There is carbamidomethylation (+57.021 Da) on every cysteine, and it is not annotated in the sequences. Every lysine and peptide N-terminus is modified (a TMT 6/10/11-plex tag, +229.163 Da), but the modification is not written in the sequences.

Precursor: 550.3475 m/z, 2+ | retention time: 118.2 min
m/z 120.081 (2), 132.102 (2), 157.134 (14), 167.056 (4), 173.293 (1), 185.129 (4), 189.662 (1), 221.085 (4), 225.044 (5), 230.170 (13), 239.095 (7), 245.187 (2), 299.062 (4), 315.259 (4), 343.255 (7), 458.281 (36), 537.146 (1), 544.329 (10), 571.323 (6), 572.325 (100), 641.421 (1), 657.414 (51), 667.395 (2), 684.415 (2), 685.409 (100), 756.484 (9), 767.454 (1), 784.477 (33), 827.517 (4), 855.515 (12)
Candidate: LDNLVAIL (prob. 0.99)
Chemical formula: C48[13C]4H91N10[15N]O14
Precursor mass error: -4.3 ppm
Bonds covered: 7 of 7
Protein: transketolase (tktb, Q6PHI8)
Location: 174-181
Organism: Danio rerio
Peptide ends: one end was not made by the enzyme
Peak annotations:
y(1)	132.10
int(AI-28)	157.13
int(AI)	185.13
intact tag	230.17
y(2)	245.19
a(1)	315.26
b(1)	343.26
b(2)	458.28
a(3)	544.33
b(3)	572.33
a(4)	657.41
b(4)-18	667.40
b(4)	685.41
a(5)	756.48
b(5)-17	767.45
b(5)	784.48
a(6)	827.52
b(6)	855.52

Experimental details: Biological source: Danio rerio. Conditions of this sample: material: liver; time: 21 days exposure. The digest was prepared with trypsin. Mass spectrometer: Q Exactive.